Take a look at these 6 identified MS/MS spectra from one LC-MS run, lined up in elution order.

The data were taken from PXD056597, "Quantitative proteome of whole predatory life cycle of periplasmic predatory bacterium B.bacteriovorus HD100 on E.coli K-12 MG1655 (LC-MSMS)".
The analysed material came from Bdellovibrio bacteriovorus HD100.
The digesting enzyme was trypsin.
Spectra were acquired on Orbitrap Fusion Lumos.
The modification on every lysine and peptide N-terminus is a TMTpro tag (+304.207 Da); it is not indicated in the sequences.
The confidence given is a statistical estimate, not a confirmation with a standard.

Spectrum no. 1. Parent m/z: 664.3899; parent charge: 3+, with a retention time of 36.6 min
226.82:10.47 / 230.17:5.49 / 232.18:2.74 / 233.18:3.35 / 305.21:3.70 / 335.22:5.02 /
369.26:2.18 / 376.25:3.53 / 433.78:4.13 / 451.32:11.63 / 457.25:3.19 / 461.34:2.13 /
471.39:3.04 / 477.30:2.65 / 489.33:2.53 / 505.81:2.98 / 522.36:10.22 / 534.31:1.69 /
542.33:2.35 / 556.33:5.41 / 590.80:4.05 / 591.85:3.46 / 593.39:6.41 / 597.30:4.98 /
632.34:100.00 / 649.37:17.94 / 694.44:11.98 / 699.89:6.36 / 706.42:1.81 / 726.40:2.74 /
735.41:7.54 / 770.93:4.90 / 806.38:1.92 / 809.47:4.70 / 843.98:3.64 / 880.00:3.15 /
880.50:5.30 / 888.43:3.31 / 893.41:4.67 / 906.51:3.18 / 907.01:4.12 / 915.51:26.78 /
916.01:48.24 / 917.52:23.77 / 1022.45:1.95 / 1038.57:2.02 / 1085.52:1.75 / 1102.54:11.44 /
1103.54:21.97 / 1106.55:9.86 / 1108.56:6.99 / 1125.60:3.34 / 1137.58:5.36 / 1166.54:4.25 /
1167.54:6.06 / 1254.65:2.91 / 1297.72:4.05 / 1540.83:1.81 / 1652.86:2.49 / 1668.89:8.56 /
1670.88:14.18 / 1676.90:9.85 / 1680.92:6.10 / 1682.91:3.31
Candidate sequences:
- KESGTADTAAK (prob. 99%)
Modified residues: only the fixed ones; Bonds covered: 10 of 10; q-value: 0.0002; Source protein: Glutamine transport system substrate-binding protein (glnH, Q6MPM3); Location: 22-32; Protein's organism: Bdellovibrio bacteriovorus
Fragment annotation:
mz,ion
451.32,y1
522.36,y2
593.39,y3
694.44,y4
809.47,y5
880.50,y6
1038.57,y8
1125.60,y9
1254.65,y10
369.26,b1++
433.78,b2++
477.30,b3++
505.81,b4++
556.33,b5++
591.85,b6++
1297.72,b7
649.37,b7++
699.89,b8++
735.41,b9++
1540.83,b10
770.93,b10++
726.40,b9-H2O++
305.21,intact tag

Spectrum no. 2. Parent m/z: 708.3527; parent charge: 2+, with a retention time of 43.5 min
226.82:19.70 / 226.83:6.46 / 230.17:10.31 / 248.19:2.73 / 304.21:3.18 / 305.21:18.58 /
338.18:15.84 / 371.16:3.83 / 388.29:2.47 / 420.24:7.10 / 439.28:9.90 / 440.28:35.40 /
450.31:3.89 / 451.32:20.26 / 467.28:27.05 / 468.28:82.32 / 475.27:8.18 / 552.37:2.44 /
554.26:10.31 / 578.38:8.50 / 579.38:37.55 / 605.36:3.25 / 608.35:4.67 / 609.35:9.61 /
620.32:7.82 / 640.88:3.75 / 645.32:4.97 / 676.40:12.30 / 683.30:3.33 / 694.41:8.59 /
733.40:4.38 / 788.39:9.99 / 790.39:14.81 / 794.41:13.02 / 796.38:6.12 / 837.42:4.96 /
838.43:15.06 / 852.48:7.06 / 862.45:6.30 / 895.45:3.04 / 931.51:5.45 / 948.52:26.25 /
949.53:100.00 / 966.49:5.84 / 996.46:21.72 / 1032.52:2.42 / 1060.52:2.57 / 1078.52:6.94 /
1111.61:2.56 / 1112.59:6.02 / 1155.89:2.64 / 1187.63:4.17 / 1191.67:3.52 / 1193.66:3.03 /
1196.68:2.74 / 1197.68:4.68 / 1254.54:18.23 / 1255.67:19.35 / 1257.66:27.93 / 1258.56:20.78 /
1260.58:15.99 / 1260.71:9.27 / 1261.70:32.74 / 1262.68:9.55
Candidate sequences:
- DAEIESEYR (prob. 90%)
Modified residues: only the fixed ones; Bonds covered: 5 of 8; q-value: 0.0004; Source protein: Ppx protein (ppx, Q6MMU8); Location: 282-290; Protein's organism: Bdellovibrio bacteriovorus
Fragment annotation:
mz,ion
338.18,y2
554.26,y4
683.30,y5
796.38,y6
996.46,y8
420.24,b1
620.32,b3
733.40,b4
862.45,b5
1078.52,b7
1060.52,b7-H2O
305.21,intact tag
Probably mixed in: YPGTDGAK, 2+, precursor 708.90. Ions: y1 451.32, y3 579.38, y4 694.41, b5 838.43, y6 852.48, b6 895.45, y7 949.53, b7 966.49

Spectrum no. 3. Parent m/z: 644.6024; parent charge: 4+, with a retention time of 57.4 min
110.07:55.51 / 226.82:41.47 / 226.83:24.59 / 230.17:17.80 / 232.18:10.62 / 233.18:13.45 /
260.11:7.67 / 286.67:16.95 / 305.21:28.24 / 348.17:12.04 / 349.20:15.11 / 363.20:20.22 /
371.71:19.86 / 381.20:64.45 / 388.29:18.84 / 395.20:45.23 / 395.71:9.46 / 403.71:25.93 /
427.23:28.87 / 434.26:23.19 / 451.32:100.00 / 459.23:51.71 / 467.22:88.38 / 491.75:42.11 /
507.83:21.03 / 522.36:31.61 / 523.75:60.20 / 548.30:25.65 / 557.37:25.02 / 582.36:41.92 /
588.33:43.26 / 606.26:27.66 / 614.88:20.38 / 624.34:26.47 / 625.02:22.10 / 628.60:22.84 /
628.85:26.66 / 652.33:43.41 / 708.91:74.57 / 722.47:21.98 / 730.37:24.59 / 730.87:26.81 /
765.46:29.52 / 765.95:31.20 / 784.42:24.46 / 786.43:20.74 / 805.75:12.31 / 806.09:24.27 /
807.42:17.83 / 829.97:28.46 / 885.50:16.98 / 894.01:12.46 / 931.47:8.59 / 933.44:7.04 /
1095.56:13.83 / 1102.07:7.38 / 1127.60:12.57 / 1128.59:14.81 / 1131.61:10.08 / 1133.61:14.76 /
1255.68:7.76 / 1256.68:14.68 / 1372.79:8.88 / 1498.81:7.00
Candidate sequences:
- EM[Oxidation]AHQELGMDVMKK (prob. 95%)
Modified residues: oxidation on M2; Bonds covered: 10 of 13; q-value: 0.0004; Source protein: Translation initiation factor IF-3 (infC, Q6MMK9); Location: 102-115; Protein's organism: Bdellovibrio bacteriovorus
Fragment annotation:
mz,ion
451.32,y1
507.83,y3++
557.37,y4++
614.88,y5++
708.91,y7++
765.46,y8++
829.97,y9++
894.01,y10++
434.26,b1
652.33,b3
395.20,b4++
459.23,b5++
523.75,b6++
885.50,y10-NH3++
588.33,b3-CH4SO
624.34,a3
628.60,precursor-CH4SO++++
110.07,imm(H)
305.21,intact tag
628.85,precursor-CH4SO++++ M+1
765.95,y8++ M+1

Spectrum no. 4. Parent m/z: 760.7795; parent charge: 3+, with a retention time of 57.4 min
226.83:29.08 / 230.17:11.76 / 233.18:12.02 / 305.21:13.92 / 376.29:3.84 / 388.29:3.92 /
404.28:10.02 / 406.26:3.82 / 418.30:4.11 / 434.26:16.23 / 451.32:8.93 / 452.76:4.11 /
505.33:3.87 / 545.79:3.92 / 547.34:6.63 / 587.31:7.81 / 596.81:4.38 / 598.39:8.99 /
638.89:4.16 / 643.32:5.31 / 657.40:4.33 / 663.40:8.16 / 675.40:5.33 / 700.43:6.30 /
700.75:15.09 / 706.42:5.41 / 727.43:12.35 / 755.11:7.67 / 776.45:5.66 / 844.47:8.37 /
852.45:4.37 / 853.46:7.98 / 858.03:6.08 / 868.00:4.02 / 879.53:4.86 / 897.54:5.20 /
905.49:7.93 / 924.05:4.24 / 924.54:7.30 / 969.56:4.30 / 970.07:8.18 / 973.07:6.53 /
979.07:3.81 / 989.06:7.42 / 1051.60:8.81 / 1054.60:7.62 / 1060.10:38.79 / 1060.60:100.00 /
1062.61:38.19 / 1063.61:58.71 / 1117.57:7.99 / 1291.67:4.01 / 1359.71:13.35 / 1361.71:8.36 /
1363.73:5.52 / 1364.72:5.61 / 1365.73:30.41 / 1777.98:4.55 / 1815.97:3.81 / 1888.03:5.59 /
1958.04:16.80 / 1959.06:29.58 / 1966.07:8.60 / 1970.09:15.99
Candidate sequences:
- ELGATEVKKTEY (prob. 90%)
Modified residues: only the fixed ones; Bonds covered: 7 of 11; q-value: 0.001; Source protein: Iron ABC transporter (Bd1610, Q6MML7); Location: 163-174; Protein's organism: Bdellovibrio bacteriovorus
Fragment annotation:
mz,ion
844.47,y4
638.89,y5++
924.05,y11++
434.26,b1
547.34,b2
675.40,b4
776.45,b5
905.49,b6
406.26,a1
755.11,precursor-NH3+++
305.21,intact tag
924.54,y11++ M+1

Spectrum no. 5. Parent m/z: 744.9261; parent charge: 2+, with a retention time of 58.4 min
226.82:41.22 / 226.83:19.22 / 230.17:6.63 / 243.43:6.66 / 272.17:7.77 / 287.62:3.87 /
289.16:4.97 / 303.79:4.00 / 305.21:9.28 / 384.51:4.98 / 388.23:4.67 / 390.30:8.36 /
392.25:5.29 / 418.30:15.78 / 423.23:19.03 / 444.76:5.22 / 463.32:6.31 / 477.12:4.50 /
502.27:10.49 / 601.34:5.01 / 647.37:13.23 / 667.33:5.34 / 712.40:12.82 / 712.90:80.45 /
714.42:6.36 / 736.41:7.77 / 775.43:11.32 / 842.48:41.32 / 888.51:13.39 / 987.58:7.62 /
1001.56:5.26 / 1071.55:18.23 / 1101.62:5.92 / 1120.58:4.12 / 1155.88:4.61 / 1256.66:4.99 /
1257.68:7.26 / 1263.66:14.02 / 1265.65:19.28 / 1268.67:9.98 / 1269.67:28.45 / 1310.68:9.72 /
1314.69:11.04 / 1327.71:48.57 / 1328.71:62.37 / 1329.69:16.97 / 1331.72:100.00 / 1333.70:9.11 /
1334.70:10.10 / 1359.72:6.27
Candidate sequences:
- INDQLVNVGGR (prob. 99%)
Modified residues: only the fixed ones; Bonds covered: 7 of 10; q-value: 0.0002; Source protein: phosphoribosylamine--glycine ligase (purD, Q6MIY8); Location: 364-374; Protein's organism: Bdellovibrio bacteriovorus
Fragment annotation:
mz,ion
289.16,y3
388.23,y4
502.27,y5
601.34,y6
714.42,y7
842.48,y8
1071.55,y10
418.30,b1
647.37,b3
775.43,b4
888.51,b5
987.58,b6
1101.62,b7
390.30,a1
736.41,precursor-NH3++
305.21,intact tag

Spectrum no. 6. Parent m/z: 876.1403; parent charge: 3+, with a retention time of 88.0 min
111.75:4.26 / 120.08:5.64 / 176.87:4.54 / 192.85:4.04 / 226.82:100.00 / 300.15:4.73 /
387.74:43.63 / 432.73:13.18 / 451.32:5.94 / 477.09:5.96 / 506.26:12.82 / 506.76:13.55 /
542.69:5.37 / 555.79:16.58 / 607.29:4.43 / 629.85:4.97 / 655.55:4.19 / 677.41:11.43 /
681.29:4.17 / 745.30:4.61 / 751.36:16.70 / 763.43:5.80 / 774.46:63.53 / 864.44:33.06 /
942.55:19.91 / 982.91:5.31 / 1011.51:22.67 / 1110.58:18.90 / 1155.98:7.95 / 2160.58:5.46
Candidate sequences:
- MGEEIFVAEQFVPAPPEK (prob. 90%)
Modified residues: only the fixed ones; Bonds covered: 8 of 17; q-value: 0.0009; Source protein: Cell division inhibitor SULA (sulA, Q6ML18); Location: 301-318; Protein's organism: Bdellovibrio bacteriovorus
Fragment annotation:
mz,ion
451.32,y1
677.41,y3
774.46,y4
387.74,y4++
942.55,y6
751.36,b4
864.44,b5
1011.51,b6
1110.58,b7
300.15,int(VAE)
120.08,imm(F)